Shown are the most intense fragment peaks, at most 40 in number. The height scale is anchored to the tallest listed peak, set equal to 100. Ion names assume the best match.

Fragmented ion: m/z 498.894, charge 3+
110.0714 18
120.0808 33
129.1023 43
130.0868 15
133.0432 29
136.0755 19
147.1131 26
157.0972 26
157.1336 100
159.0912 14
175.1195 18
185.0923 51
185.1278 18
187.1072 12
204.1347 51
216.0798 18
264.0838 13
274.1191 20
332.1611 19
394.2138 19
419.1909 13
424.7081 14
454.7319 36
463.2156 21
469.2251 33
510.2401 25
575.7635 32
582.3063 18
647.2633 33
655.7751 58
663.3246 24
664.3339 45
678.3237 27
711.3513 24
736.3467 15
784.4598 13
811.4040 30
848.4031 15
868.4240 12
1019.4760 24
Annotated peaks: 175.1195 -> y1; 469.2251 -> y3; 582.3063 -> y4; 711.3513 -> y5; 848.4031 -> y6; 424.7081 -> y6++; 1019.4760 -> y8; 510.2401 -> y8++; 575.7635 -> y9++; 655.7751 -> y10++; 185.1278 -> b2; 647.2633 -> b6; 157.1336 -> a2; 110.0714 -> immonium H; 133.0432 -> immonium C(cam); 136.0755 -> immonium Y
Rank 1: ALC[+57.0215]MGNHELYMR
How sure: 0.99
Next best: none in contention
Calculated monoisotopic mass: 1493.6578 Da; Backbone bonds with an ion: 8 of 11; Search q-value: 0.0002; Measured neutral mass: 1493.660 Da

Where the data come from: The sample comes from Mus musculus. Sample conditions: material: primary myoblasts; genotype: floxed control (Tnf flox); time: 2 days differentiation; extract: cytoplasmic protein fraction. Digestion was done with trypsin. Acquisition details: instrument Orbitrap Exploris 480, fragmentation HCD.